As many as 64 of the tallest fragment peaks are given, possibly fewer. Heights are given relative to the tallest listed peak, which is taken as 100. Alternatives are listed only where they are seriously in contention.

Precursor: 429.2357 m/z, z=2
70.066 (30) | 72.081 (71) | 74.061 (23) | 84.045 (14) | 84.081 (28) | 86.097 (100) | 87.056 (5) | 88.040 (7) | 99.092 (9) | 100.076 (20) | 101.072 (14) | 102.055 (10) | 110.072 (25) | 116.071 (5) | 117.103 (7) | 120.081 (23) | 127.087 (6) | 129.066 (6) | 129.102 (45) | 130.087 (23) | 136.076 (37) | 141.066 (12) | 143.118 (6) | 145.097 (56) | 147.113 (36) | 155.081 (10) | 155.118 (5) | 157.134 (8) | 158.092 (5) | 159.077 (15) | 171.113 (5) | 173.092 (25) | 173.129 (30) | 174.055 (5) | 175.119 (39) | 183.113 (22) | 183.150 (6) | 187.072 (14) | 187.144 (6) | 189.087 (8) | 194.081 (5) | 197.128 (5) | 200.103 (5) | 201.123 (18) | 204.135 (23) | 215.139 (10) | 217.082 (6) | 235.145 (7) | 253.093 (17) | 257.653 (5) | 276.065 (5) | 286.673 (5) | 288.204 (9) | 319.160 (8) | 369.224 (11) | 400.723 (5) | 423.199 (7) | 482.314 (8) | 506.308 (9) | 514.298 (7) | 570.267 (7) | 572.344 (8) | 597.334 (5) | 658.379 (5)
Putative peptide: HDVAFIR - fairly confident
Modifications: none
Calculated monoisotopic mass: 856.4555 Da
Precursor mass error: +1.5 ppm
Matched intensity: 31%
Protein match: FERM domain-containing protein 8 (frm-10, O02254)
Protein positions: 242-248
Protein's organism: Caenorhabditis elegans
Fragment annotation:
70.066 (30) <?> | 72.081 (71) <immonium V> | 74.061 (23) <?> | 84.045 (14) <?> | 84.081 (28) <?> | 86.097 (100) <immonium L/I> | 87.056 (5) <?> | 88.040 (7) <immonium D> | 99.092 (9) <?> | 100.076 (20) <?> | 101.072 (14) <?> | 102.055 (10) <?> | 110.072 (25) <immonium H> | 116.071 (5) <?> | 117.103 (7) <?> | 120.081 (23) <immonium F> | 127.087 (6) <?> | 129.066 (6) <?> | 129.102 (45) <?> | 130.087 (23) <?> | 136.076 (37) <?> | 141.066 (12) <?> | 143.118 (6) <?> | 145.097 (56) <?> | 147.113 (36) <?> | 155.081 (10) <?> | 155.118 (5) <?> | 157.134 (8) <?> | 158.092 (5) <y1-NH3> | 159.077 (15) <?> | 171.113 (5) <?> | 173.092 (25) <?> | 173.129 (30) <?> | 174.055 (5) <?> | 175.119 (39) <y1> | 183.113 (22) <?> | 183.150 (6) <?> | 187.072 (14) <?> | 187.144 (6) <?> | 189.087 (8) <?> | 194.081 (5) <?> | 197.128 (5) <?> | 200.103 (5) <?> | 201.123 (18) <?> | 204.135 (23) <?> | 215.139 (10) <?> | 217.082 (6) <?> | 235.145 (7) <?> | 253.093 (17) <b2> | 257.653 (5) <?> | 276.065 (5) <?> | 286.673 (5) <?> | 288.204 (9) <y2> | 319.160 (8) <?> | 369.224 (11) <?> | 400.723 (5) <?> | 423.199 (7) <b4> | 482.314 (8) <?> | 506.308 (9) <y4> | 514.298 (7) <?> | 570.267 (7) <b5> | 572.344 (8) <?> | 597.334 (5) <?> | 658.379 (5) <?>

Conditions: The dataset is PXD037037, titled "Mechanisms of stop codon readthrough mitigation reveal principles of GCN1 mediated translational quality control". Species listed for the study: Caenorhabditis elegans and Homo sapiens. Digested with trypsin. The peptide ions were fragmented by HCD; the mass spectrometer was Q Exactive HF.